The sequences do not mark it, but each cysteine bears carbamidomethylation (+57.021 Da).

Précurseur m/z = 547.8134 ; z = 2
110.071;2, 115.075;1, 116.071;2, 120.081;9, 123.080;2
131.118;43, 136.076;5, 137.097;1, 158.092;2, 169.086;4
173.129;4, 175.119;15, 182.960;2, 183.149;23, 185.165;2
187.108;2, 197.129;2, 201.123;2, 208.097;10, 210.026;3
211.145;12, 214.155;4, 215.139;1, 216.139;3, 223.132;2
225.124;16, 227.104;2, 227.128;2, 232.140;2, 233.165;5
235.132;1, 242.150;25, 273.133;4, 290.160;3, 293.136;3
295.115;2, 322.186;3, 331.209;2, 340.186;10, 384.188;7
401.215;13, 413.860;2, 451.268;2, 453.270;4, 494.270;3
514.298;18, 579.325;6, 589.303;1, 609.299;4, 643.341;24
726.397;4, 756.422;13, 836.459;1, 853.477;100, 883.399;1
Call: LQPLELPER
Est. probability: 0.99
PTMs: none
Error: -0.8 ppm
Share of listed intensity explained: 66%
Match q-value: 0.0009
Measured neutral mass: 1093.612 Da
Order taken from the database: L1-Q2, P7-E8
Peaks accounted for: 158.092 (y(1)-NH3), 175.119 (y(1)), 183.149 (internal PL-CO), 211.145 (internal PL), 214.155 (a(2)), 225.124 (b(2)-NH3), 227.104 (internal PE), 242.150 (b(2)), 340.186 (internal PLE), 384.188 (y(3)-NH3), 401.215 (y(3)), 453.270 (internal PLEL), 514.298 (y(4)), 643.341 (y(5)), 756.422 (y(6)), 836.459 (y(7)-NH3), 853.477 (y(7))

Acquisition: Derived from Synechococcus elongatus PCC 7942 = FACHB-805. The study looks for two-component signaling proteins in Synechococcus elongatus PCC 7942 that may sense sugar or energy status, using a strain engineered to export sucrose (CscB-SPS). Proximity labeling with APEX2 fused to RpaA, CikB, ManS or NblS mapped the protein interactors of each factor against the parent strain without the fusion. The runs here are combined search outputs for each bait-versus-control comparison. Sample details: strain: PCC 7942; material: cells; genotype: sucrose export strain (CscB-SPS); extract: streptavidin-enriched biotinylated proteins; comparison: ManS-APEX2 bait versus parent strain without fusion. The peptides result from digestion with trypsin. MS/MS acquired on Q Exactive. Fragment m/z values are singly charged equivalents where a charge could be assigned, and as recorded otherwise.